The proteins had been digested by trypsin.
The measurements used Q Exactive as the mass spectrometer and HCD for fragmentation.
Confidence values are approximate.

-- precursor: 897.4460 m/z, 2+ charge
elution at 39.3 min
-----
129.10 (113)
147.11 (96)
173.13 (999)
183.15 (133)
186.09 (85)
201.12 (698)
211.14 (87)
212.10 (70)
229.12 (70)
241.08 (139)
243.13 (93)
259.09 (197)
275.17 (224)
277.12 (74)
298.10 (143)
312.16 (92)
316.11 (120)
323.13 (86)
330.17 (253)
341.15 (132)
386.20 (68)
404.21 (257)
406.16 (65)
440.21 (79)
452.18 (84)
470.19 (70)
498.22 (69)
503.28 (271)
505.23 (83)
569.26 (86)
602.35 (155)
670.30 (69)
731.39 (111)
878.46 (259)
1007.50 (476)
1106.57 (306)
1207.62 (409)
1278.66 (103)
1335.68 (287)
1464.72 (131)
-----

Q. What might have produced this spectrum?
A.
- SLEEGATVEFEVVEGAK, 99%

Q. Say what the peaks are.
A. 147.11 -> y1, 275.17 -> y3, 404.21 -> y4, 503.28 -> y5, 602.35 -> y6, 731.39 -> y7, 878.46 -> y8, 1007.50 -> y9, 1106.57 -> y10, 1207.62 -> y11, 1278.66 -> y12, 1335.68 -> y13, 1464.72 -> y14, 201.12 -> b2, 330.17 -> b3, 129.10 -> y1-18, 386.20 -> y4-18, 312.16 -> b3-18, 498.22 -> b5-18, 569.26 -> b6-18, 670.30 -> b7-18, 173.13 -> a2, 229.12 -> int. VE, 241.08 -> int. EE-18, 243.13 -> int. LE, 259.09 -> int. EE, 277.12 -> int. EF, 298.10 -> int. EEG-18, 316.11 -> int. EEG, 406.16 -> int. EFE, 505.23 -> int. VEFE

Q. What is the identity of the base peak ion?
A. For m/z 173.13, the assignment is a2: the first 2 residues (SL), charge 1+, minus CO.

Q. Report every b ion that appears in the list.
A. b2 and b3.

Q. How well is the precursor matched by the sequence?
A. The deviation from the calculated m/z of 897.4438 is +2.4 ppm.

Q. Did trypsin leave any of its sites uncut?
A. No, none.